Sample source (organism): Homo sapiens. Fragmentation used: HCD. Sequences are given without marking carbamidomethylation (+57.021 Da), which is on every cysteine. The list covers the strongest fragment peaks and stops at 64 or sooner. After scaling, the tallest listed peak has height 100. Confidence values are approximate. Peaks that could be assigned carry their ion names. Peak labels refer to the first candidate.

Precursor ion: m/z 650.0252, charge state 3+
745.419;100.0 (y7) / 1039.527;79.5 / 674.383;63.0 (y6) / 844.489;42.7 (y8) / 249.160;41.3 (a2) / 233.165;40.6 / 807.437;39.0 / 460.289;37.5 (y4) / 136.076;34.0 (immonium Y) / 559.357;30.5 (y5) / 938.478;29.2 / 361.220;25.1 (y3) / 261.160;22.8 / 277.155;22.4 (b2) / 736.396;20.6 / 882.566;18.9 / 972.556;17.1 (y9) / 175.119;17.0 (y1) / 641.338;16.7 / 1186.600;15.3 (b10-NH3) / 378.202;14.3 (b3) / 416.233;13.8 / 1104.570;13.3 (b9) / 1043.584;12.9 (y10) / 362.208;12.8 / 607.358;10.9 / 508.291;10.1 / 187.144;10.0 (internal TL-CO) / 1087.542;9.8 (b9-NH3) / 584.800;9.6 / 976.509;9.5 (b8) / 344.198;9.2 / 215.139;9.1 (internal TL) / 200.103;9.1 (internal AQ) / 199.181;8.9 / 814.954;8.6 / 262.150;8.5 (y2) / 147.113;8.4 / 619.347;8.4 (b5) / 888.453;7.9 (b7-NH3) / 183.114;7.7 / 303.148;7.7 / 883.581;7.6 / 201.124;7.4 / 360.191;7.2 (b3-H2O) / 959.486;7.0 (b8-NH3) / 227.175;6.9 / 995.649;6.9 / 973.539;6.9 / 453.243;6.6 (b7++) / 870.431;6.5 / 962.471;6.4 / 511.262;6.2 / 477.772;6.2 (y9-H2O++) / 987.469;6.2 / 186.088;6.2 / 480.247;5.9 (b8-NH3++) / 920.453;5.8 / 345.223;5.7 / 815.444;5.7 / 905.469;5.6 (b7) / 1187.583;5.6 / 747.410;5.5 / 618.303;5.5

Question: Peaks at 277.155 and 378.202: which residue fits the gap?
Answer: The distance between the peaks is 101.047, which fits the residue mass of threonine (T), 101.048.

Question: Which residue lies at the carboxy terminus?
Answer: The residue is arginine (R).

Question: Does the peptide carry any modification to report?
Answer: Yes. Present: carbamylation on K7.

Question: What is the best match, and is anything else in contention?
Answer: LYTLQDK[Carbamyl]AQVADVVVSR, 98%